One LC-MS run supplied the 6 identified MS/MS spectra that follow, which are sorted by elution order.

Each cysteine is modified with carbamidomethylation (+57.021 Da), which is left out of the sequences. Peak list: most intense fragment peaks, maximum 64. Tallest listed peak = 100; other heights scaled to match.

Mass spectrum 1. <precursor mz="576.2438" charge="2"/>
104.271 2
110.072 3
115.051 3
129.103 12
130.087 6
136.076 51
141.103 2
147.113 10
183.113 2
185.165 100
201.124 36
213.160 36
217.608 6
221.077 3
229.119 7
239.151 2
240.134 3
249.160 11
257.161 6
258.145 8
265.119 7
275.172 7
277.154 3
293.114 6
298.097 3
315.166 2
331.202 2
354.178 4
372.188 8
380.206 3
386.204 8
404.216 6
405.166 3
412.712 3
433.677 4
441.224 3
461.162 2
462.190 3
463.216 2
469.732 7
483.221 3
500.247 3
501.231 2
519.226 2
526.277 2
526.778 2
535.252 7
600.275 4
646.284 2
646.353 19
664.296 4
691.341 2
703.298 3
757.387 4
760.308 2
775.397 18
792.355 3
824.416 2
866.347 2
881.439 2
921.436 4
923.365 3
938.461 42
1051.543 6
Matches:
#1 DLYCHK[+114.0429]SD, 99%
Ion assignments: 136.076 (Y immonium); 201.124 (a2); 229.119 (b2); 600.275 (y4); 703.298 (YCHK[+114.0429] internal); 923.365 (y6); 221.077 (y2); 462.190 (y6 2+); 110.072 (H immonium); 760.308 (y5); 463.216 (y3); 461.162 (YCH internal)

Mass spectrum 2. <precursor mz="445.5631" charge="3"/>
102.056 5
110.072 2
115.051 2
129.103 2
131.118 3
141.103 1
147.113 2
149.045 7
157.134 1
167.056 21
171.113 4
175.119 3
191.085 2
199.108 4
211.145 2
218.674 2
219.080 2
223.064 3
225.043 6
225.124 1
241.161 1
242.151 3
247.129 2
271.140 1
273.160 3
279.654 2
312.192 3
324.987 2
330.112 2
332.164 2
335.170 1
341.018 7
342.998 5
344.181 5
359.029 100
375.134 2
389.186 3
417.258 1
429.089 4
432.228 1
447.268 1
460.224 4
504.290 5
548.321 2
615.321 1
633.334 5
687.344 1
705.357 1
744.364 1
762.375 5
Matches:
#1 LQM[+15.9949]AIEESK[+114.0429]R, 90%
Ion assignments: 102.056 (E immonium); 762.375 (y5); 504.290 (y3); 633.334 (y4); 460.224 (b4); 175.119 (y1); 242.151 (b2); 389.186 (b3); 744.364 (y5-H2O); 417.258 (y2); 432.228 (a4); 225.124 (b2-NH3); 615.321 (y4-H2O)

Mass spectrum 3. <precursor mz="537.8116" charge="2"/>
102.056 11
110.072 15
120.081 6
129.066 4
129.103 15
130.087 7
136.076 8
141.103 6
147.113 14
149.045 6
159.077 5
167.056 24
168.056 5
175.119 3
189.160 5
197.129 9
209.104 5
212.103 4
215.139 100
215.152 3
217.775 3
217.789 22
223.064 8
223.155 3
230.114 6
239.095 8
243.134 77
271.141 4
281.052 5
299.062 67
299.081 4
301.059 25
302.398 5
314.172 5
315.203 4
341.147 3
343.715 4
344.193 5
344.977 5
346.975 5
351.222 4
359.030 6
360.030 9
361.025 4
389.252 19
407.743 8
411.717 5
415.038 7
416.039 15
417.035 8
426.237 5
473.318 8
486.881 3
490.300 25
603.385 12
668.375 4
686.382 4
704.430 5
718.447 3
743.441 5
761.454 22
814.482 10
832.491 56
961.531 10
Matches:
#1 LEAGTLTK[+114.0429]K, 99%
Ion assignments: 215.139 (a2); 243.134 (b2); 832.491 (y7); 490.300 (y3); 761.454 (y6); 389.252 (y2); 129.103 (y1-H2O); 147.113 (y1); 603.385 (y4); 102.056 (E immonium); 961.531 (y8); 814.482 (y7-H2O); 407.743 (y7-H2O 2+); 130.087 (y1-NH3); 230.114 (AGT internal); 344.193 (TK[+114.0429] internal); 314.172 (b3); 704.430 (y5); 159.077 (GT internal); 743.441 (y6-H2O); 129.066 (AG internal); 212.103 (AGT-H2O internal); 343.715 (y5-H2O 2+)

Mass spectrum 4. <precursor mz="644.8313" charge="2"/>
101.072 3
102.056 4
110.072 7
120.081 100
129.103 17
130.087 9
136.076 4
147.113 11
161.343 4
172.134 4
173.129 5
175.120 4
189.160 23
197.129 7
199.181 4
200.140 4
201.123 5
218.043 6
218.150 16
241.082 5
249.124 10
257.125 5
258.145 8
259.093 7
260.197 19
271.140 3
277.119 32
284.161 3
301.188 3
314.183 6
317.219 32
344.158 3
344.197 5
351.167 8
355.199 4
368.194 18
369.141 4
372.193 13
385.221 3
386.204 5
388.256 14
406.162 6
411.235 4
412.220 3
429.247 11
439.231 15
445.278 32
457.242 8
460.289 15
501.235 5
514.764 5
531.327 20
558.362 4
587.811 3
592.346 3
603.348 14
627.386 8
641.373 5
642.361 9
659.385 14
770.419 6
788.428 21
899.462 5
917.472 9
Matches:
#1 [-17.0265]-QLFEEQAK[+114.0429]AK, 99%
Ion assignments: 120.081 (F immonium); 277.119 (FE internal); 788.428 (y6); 531.327 (y4); 129.103 (y1-H2O); 218.150 (y2); 460.289 (y3); 659.385 (y5); 372.193 (b3); 147.113 (y1); 249.124 (FE-CO internal); 642.361 (y5-NH3); 130.087 (y1-NH3); 917.472 (y7); 259.093 (EE internal); 197.129 (a2); 406.162 (FEE internal); 314.183 (AK[+114.0429] internal); 770.419 (y6-H2O); 386.204 (y6-NH3 2+); 241.082 (EE-H2O internal); 201.123 (y2-NH3); 344.197 (a3); 899.462 (y7-H2O); 501.235 (b4); 102.056 (E immonium); 200.140 (y2-H2O); 385.221 (AK[+114.0429]A internal); 101.072 (Q immonium)

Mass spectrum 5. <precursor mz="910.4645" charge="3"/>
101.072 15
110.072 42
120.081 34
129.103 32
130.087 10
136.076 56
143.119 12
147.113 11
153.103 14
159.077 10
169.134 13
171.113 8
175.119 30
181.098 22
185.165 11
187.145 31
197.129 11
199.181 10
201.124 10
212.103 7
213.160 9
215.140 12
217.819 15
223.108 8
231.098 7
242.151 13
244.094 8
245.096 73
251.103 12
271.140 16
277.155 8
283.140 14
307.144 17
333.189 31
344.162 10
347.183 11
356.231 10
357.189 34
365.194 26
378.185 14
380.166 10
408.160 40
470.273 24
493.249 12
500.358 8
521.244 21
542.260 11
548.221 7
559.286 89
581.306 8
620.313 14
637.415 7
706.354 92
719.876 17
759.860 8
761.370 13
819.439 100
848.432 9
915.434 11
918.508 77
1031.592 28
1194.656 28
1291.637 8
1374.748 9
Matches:
#1 NK[+114.0429]LQSYVDAGTPM[+15.9949]YLVIFPEGTR, 90%
Ion assignments: 819.439 (y7); 706.354 (y6); 559.286 (y5); 918.508 (y8); 245.096 (PM[+15.9949] internal); 136.076 (Y immonium); 408.160 (PM[+15.9949]Y internal); 120.081 (F immonium); 357.189 (b2); 333.189 (y3); 175.119 (y1); 1194.656 (y10); 1031.592 (y9); 470.273 (b3); 521.244 (PM[+15.9949]YL internal); 719.876 (y12 2+); 271.140 (y5-H2O 2+); 101.072 (Q immonium); 620.313 (PM[+15.9949]YLV internal); 242.151 (LQ internal); 251.103 (SY internal); 542.260 (y5-NH3); 185.165 (LV-CO internal); 356.231 (K[+114.0429]L internal); 159.077 (GT internal); 213.160 (LV internal); 1374.748 (y12-CH4SO); 848.432 (b6); 1291.637 (b11); 581.306 (b4-NH3); 277.155 (YL internal); 244.094 (DAG internal); 223.108 (y4-NH3 2+)

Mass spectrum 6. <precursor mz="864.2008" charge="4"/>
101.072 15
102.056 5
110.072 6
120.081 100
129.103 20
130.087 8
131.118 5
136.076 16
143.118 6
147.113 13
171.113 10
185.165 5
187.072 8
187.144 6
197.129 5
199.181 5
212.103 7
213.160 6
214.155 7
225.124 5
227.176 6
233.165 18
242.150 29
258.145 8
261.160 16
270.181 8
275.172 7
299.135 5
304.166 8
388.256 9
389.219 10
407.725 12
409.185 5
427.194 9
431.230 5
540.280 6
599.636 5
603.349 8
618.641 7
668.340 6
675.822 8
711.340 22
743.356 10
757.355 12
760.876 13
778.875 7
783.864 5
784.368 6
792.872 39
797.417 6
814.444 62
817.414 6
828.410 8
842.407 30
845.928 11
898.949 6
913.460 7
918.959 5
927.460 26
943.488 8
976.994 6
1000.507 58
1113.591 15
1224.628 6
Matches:
#1 YPSFVEAAHEPDGLAVLGVFLQIGEPNSQLQK, 90%
Ion assignments: 120.081 (F immonium); 814.444 (y7); 1000.507 (y9); 792.872 (b15 2+); 842.407 (b16 2+); 242.150 (LQ internal); 927.460 (b18 2+); 129.103 (y1-H2O); 233.165 (FL-CO internal); 136.076 (Y immonium); 261.160 (FL internal); 101.072 (Q immonium); 1113.591 (y10); 147.113 (y1); 757.355 (b14 2+); 407.725 (y7 2+); 171.113 (GL internal); 389.219 (FLQ internal); 427.194 (PNSQ internal); 388.256 (y3); 304.166 (GVF internal); 270.181 (VLG internal); 130.087 (y1-NH3); 258.145 (y2-NH3); 943.488 (y8); 187.072 (GE internal); 603.349 (y5); 275.172 (y2); 212.103 (PN internal); 214.155 (LQ-CO internal); 898.949 (b17 2+); 110.072 (H immonium); 540.280 (PNSQL internal); 1224.628 (y11-NH3); 976.994 (b19 2+); 143.118 (GL-CO internal); 797.417 (y7-NH3); 213.160 (VL internal); 784.368 (b15-H2O 2+ iso1); 668.340 (PNSQLQ internal); 299.135 (PNS internal); 783.864 (b15-H2O 2+); 102.056 (E immonium); 431.230 (PSFV internal); 185.165 (VL-CO internal); 409.185 (EAAH internal)

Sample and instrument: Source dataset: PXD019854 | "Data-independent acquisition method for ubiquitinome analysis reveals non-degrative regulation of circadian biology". This sample is of Homo sapiens origin. Enzyme: trypsin. The fragmentation method was HCD, and the measurements were made on Q Exactive.